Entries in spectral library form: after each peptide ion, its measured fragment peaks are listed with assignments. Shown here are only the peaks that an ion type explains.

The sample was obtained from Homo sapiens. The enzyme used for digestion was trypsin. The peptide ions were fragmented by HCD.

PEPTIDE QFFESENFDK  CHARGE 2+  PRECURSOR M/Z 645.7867
(101.072,98) "a1"|(102.056,60) "immonium E"|(120.081,1000) "immonium F"|(129.103,331) "y1-H2O"|(130.087,118) "y1-NH3"|(147.113,233) "y1"|(199.073,31) "internal-ES-H2O"|(217.083,27) "internal-ES"|(248.140,195) "a2"|(249.123,118) "internal-FE-CO"
(258.123,132) "b2-H2O"|(259.107,36) "b2-NH3"|(262.142,129) "y2"|(276.137,63) "b2"|(277.118,121) "internal-FE"|(405.194,46) "b3-H2O"|(406.175,64) "b3-NH3"|(409.210,85) "y3"|(423.203,37) "b3"|(523.252,107) "y4"
(534.232,40) "b4-H2O"|(636.780,354) "p-H2O^2"|(739.326,377) "y6"|(750.308,34) "b6-H2O"|(850.358,89) "y7-H2O"|(864.353,62) "b7-H2O"|(868.370,205) "y7"|(1015.439,275) "y8"|(1126.440,46) "b9-H2O"|(1162.512,36) "y9"
Posterior probability: 99%

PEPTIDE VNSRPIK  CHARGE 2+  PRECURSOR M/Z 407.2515
(129.103,331) "y1-H2O"|(130.087,334) "y1-NH3"|(147.113,641) "y1"|(186.124,56) "a2"|(197.092,73) "b2-NH3"|(214.119,113) "b2"|(229.130,26) "b4^2"|(244.141,35) "internal-SR"|(260.197,26) "y2"|(277.655,47) "b5^2"
(349.205,32) "y6-NH3^2"|(357.250,62) "y3"|(357.716,207) "y6^2"|(398.249,21) "p-H2O^2"|(398.742,72) "p-NH3^2"|(457.252,69) "b4"|(513.349,36) "y4"|(554.303,29) "b5"|(582.372,43) "y5-H2O"|(583.354,32) "y5-NH3"
(600.384,535) "y5"|(639.393,198) "a6"|(650.359,27) "b6-NH3"|(667.389,169) "b6"|(696.412,87) "y6-H2O"|(697.404,173) "y6-NH3"|(714.426,1000) "y6"
Posterior probability: 99%

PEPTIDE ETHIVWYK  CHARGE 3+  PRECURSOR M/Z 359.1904
(102.055,71) "a1"|(110.072,395) "immonium H"|(129.103,540) "y1-H2O"|(130.087,429) "y1-NH3"|(136.076,298) "immonium Y"|(147.113,754) "y1"|(159.092,737) "immonium W"|(223.155,46) "internal-HI-CO"|(231.098,56) "b2"|(239.114,127) "internal-TH"
(240.118,246) "y3-NH3^2"|(251.150,79) "internal-HI"|(292.167,70) "y2-H2O"|(293.149,35) "y2-NH3"|(310.176,617) "y2"|(350.146,1000) "b3-H2O"|(368.158,82) "b3"|(374.692,32) "b6-H2O^2"|(463.231,586) "b4-H2O"|(473.761,36) "y7^2"
(481.242,31) "b4"|(496.256,332) "y3"|(562.299,135) "b5-H2O"|(595.325,51) "y4"|(708.405,44) "y5"
Posterior probability: 99%

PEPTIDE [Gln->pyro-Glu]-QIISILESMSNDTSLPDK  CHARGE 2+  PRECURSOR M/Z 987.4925
(147.113,129) "y1"|(173.129,69) "internal-IS-CO"|(201.124,87) "internal-IS"|(262.141,75) "y2"|(310.209,57) "a3"|(338.208,162) "b3"|(341.182,96) "y3-H2O"|(359.193,1000) "y3"|(407.230,494) "b4-H2O"|(425.241,202) "b4"
(472.281,120) "y4"|(520.313,651) "b5-H2O"|(538.323,271) "b5"|(559.306,68) "y5"|(651.408,191) "b6"|(780.445,67) "b7"|(867.477,98) "b8"|(889.425,95) "y8"|(976.455,235) "y9"|(1107.485,96) "y10"
(1194.521,304) "y11"|(1323.562,351) "y12"|(1436.667,342) "y13"
Posterior probability: 99%

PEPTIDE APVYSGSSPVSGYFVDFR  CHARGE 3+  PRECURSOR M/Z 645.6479
(117.066,23) "internal-SG-CO"|(120.081,331) "immonium F"|(136.076,854) "immonium Y"|(141.102,62) "a2"|(145.061,36) "internal-SG"|(158.094,37) "y1-NH3"|(169.098,91) "b2"|(169.134,193) "internal-PV-CO"|(175.119,152) "y1"|(193.098,81) "internal-GY-CO"
(197.129,93) "internal-PV"|(219.149,48) "internal-FV-CO"|(221.092,41) "internal-GY"|(235.108,27) "internal-DF-CO"|(247.144,24) "internal-FV"|(263.105,29) "internal-DF"|(266.150,48) "internal-SPV-H2O"|(268.167,74) "b3"|(283.144,68) "internal-YF-CO"|(284.159,68) "internal-SPV"
(305.162,43) "y2-NH3"|(308.125,92) "internal-YSG"|(311.138,46) "internal-YF"|(322.188,1000) "y2"|(360.192,71) "internal-PVY"|(368.163,31) "internal-GYF"|(403.233,31) "a4"|(423.705,97) "y6^2"|(431.228,72) "b4"|(437.216,252) "y3"
(447.224,23) "internal-PVYS"|(455.195,34) "internal-SGYF"|(500.251,25) "b5-H2O"|(504.245,26) "internal-PVYSG"|(518.264,42) "b5"|(519.261,21) "y4-NH3"|(536.284,358) "y4"|(575.283,43) "b6"|(662.310,36) "b7"|(666.326,22) "y5-NH3"
(683.353,638) "y5"|(721.349,35) "a8"|(731.336,569) "b8-H2O"|(749.347,390) "b8"|(903.435,383) "y7"|(927.458,22) "b10-H2O"|(945.458,56) "b10"|(972.456,35) "y8-H2O"|(973.439,27) "y8-NH3"|(990.469,769) "y8"
(1071.517,42) "b12-H2O"|(1089.526,160) "b12"|(1186.581,22) "y10"
Posterior probability: 99%